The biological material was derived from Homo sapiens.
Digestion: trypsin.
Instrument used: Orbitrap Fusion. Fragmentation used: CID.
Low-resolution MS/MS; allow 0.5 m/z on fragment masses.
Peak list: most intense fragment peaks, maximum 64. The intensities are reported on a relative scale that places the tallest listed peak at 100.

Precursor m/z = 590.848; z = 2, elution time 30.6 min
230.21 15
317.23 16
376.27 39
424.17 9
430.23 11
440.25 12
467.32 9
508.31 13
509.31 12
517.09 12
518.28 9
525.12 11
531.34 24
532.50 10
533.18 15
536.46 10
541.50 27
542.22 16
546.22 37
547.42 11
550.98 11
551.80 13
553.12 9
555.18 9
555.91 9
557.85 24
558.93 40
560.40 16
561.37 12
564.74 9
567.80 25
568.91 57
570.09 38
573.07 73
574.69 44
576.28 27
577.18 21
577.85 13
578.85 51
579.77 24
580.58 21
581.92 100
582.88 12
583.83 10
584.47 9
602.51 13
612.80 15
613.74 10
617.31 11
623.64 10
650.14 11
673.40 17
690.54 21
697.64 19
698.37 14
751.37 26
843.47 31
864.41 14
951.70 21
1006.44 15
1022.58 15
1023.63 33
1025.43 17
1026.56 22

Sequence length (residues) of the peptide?
Peptide length = 8 residues.

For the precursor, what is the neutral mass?
The neutral mass is 1179.681 Da, from (m/z − 1.00728) × 2.

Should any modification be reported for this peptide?
Yes: a TMT 6/10/11-plex tag on the N-terminus and acetylation on K6.

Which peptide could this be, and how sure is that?
[+229.1629]-SITAAK[+42.0106]YR
Reliability: 99%
Also possible: none

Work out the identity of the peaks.
| m/z | ion |
|---|---|
| 317.23 | b1 |
| 376.27 | y6²⁺ |
| 430.23 | b2 |
| 508.31 | y3 |
| 531.34 | b3 |
| 532.50 | b3 M+1 |
| 581.92 | p-H2O²⁺ |
| 673.40 | b5 |
| 751.37 | y6 |
| 843.47 | b6 |
| 864.41 | y7 |